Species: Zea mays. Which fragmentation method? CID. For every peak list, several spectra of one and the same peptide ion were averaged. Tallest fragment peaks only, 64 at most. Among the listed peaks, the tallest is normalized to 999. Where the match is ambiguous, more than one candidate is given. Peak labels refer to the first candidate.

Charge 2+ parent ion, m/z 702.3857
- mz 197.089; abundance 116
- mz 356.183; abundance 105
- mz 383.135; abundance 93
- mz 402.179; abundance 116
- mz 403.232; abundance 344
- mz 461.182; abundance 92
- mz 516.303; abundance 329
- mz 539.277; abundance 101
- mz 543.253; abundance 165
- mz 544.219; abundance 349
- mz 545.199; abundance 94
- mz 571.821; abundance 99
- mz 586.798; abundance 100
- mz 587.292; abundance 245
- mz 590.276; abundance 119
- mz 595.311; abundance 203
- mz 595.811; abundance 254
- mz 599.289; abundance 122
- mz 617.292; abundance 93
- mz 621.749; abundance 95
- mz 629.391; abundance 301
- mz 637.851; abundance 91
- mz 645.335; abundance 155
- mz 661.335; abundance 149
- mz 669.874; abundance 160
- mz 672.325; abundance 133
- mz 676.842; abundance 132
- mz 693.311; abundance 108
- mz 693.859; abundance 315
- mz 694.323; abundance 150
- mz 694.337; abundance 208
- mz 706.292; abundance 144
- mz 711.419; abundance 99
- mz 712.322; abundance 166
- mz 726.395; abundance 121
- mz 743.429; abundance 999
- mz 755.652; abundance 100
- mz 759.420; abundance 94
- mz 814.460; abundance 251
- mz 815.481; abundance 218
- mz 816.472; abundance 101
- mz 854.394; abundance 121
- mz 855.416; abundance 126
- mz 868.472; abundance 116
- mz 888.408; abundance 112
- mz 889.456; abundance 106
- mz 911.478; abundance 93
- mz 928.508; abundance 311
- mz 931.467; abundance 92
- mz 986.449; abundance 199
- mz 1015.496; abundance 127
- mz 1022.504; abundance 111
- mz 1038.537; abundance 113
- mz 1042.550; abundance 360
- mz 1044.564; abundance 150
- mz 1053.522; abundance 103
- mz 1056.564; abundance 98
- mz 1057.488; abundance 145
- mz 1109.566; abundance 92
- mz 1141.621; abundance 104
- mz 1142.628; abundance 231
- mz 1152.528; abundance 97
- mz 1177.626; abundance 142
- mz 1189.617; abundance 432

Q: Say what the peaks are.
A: y3+ +VER 403.232; y4+ +I 516.303; y5+ +L 629.391; y6+ +N 743.429; y7+ +A 814.460; y8+ +N 928.508; y9+ +N 1042.550; y10+ +F 1189.617; y10++ 595.311; b5+ 590.276; y6-NH3+ 726.395; y8-NH3+ 911.478; y10-NH3++ 586.798; precursor-NH3++ 693.859; y10++ 13C 595.811

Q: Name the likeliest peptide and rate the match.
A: TLFNNANLIVER (very high)